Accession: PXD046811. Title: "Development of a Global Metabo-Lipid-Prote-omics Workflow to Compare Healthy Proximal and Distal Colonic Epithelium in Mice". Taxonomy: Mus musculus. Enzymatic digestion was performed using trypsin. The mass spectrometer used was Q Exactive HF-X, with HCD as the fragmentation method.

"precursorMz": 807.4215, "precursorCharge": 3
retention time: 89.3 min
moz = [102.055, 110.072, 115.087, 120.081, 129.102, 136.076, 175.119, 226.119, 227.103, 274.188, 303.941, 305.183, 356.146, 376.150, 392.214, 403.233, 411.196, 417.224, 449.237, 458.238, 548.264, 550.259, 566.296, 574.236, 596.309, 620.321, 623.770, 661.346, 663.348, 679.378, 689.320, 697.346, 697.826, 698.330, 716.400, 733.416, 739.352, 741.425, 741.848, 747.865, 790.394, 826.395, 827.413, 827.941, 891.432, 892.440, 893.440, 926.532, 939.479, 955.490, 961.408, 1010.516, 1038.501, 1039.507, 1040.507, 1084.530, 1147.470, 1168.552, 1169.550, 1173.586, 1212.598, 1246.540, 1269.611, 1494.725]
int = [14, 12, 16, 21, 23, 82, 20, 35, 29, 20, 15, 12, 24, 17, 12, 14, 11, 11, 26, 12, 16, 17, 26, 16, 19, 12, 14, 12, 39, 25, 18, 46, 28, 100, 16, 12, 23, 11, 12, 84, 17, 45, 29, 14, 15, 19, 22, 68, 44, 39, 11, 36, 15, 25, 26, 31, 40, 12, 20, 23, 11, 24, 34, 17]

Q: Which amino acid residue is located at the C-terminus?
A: It is arginine (R).

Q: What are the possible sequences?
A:
1. SKSVLSGGPLPQGQEFELYEVR [99%]

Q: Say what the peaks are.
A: [(175.119, "y1"), (274.188, "y2"), (403.233, "y3"), (566.296, "y4"), (679.378, "y5"), (955.490, "y7"), (1084.530, "y8"), (1212.598, "y9"), (1269.611, "y10"), (1494.725, "y12"), (747.865, "y12++"), (716.400, "b8"), (926.532, "b10"), (739.352, "y12-NH3++"), (411.196, "internal PQGQ"), (102.055, "imm(E)"), (120.081, "imm(F)"), (136.076, "imm(Y)")]
Looks chimeric with: GGEATRMEEGEVYAIETFGSTGK/3 at m/z 807.04, with y3 305.183, y4 392.214, y5 449.237, y6 596.309, y8 826.395, y9 939.479, b9 961.408, y10 1010.516, b11 1147.470, y11 1173.586, b12 1246.540